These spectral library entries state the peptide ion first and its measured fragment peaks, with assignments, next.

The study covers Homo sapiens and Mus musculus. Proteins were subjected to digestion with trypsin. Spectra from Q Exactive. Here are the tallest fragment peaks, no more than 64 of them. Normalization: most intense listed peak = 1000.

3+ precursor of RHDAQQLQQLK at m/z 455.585
101.071 990 imm. Q
102.055 184
110.071 381 imm. H
112.087 112 imm. R-NH3
120.081 157
129.102 1000 y(1)-H2O
130.086 466 y(1)-NH3
136.075 264
147.112 675 y(1)
147.587 110 b(2)++
169.108 173
175.118 221
197.128 224
205.100 811 b(3)++
210.025 153
211.009 114
215.138 161
239.113 121
239.161 570
240.098 154
240.618 441 b(4)++
242.149 180 int. QL
249.132 423
257.123 143 int. QQ
260.196 267 y(2)
290.650 435
294.166 217 b(2)
304.647 709 b(5)++
313.161 352
324.184 213
333.188 287
336.700 275
346.166 166
353.181 191
354.679 164
360.162 279 b(6)-NH3++
368.676 463 b(6)++
370.210 230 int. QQL
371.230 194 y(3)-NH3
388.255 146 y(3)
394.195 107
409.192 781 b(3)
425.218 124 b(7)++
444.233 348
446.750 263
449.911 193 precursor-NH3+++
450.976 164
451.227 194
480.230 763 b(4)
496.250 155
498.310 157
499.287 395 y(4)-NH3
516.312 348 y(4)
580.284 109
608.289 644 b(5)
624.312 115
629.397 578 y(5)
634.342 112
651.309 108
672.390 370
736.346 254 b(6)
740.429 306 y(6)-NH3
757.457 272 y(6)
851.463 108
ID confidence: secure

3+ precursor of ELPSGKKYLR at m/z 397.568
84.045 161 imm. E-H2O
84.081 548 imm. K-NH3
86.097 506 imm. L/I
101.071 87
102.055 127 a(1)
110.071 81
112.087 64 imm. R-NH3
116.071 48
120.081 170
129.066 78
129.102 537
130.065 49
130.086 70
136.075 143 imm. Y
140.143 52
141.066 68
147.112 103
157.097 89
157.133 49
173.129 42
175.119 250 y(1)
178.053 62
183.104 65
183.149 86
185.091 74
186.124 49
197.128 570
207.112 61
215.139 464 a(2)
217.634 45
225.123 60 b(2)-H2O
231.632 177
243.134 46 b(2)
246.156 81
253.986 180
274.177 99
281.143 141
288.174 42
288.203 49 y(2)
294.169 57
316.858 711 y(8)+++
337.208 48
359.240 89
365.204 278
370.207 42 int. PSGK
382.740 138 y(6)++
388.742 115
391.898 41
426.257 605 y(7)++
431.250 75
451.266 145 y(3)
464.228 42
465.778 61 y(8)-H2O++
470.274 42
474.784 1000 y(8)++
487.299 107
529.343 54
561.276 98
575.338 48
579.362 166 y(4)
616.339 198
665.408 152
764.478 107 y(6)
851.507 154 y(7)
ID confidence: secure

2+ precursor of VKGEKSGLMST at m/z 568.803
82.053 24
84.081 151 imm. K-NH3
86.097 77 imm. L/I
87.079 65
97.710 41
101.071 38
102.055 31 y(1)-H2O
104.053 107 imm. M
110.071 111
112.087 21
120.065 116 y(1)
129.102 1000
147.112 33
171.076 36
175.119 47
189.087 112 y(2)-H2O
207.097 156 y(2)
210.025 28
219.079 37
226.117 18
228.170 92 b(2)
258.143 27 int. SGL
302.115 27
338.137 18 y(3)
343.162 26
365.203 17
383.874 17
386.239 19 int. KSGL
427.759 72
429.760 24
451.760 37
463.202 22
465.756 28 b(9)++
495.272 24
501.260 19
509.270 28 b(10)++
510.753 28 y(10)-NH3++
517.281 17
519.268 141 y(10)++
520.286 17
532.227 24
542.327 17 b(5)
546.753 24
550.787 37
551.278 21
559.797 25 precursor-H2O++
572.301 40
700.394 20
703.343 57
723.363 29 y(7)
725.362 46
738.424 28
759.379 18
786.252 20
790.371 51
799.465 68 b(8)
831.436 40
834.356 17
844.623 17
873.408 20
891.428 18 y(9)-H2O
909.430 272 y(9)
930.504 128 b(9)
1017.534 32 b(10)
ID confidence: secure